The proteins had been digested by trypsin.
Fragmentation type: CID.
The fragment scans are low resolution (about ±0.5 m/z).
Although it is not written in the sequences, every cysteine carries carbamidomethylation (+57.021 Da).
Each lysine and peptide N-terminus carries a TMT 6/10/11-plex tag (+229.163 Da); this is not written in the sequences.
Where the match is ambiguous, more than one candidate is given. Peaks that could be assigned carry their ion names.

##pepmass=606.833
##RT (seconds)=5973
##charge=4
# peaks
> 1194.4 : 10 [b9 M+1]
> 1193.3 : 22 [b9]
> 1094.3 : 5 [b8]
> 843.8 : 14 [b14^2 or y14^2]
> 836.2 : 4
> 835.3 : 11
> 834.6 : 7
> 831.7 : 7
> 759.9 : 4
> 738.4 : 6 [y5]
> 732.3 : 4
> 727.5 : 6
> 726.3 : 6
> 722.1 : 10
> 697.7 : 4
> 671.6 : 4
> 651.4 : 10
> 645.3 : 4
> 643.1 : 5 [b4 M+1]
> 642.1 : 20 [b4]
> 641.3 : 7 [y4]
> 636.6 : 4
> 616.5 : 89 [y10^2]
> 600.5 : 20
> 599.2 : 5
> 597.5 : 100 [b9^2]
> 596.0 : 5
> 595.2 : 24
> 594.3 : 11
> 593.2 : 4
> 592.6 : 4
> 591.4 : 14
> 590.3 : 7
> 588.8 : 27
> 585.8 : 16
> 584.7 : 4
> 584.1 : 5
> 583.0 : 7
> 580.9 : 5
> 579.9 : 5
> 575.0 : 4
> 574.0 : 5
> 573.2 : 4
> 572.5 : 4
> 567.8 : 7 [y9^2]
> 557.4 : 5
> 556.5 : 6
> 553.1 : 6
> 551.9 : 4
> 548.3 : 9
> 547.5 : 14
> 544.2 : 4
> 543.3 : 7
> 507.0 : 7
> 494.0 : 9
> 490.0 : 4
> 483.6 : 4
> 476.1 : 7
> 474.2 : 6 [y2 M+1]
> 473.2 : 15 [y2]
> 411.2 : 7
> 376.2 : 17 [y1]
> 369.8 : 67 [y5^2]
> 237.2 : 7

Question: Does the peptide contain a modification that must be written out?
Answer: Nope.

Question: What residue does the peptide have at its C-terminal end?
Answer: Lysine, symbol K.

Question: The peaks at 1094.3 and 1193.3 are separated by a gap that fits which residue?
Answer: With a residue mass of 99.1, valine (V) matches the gap of 99.0.

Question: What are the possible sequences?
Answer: EGPEPPEEVPPPTTPPAPK
Certainty: near certain

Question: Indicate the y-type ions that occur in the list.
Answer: y1, y2, y4, y5, y9 and y10.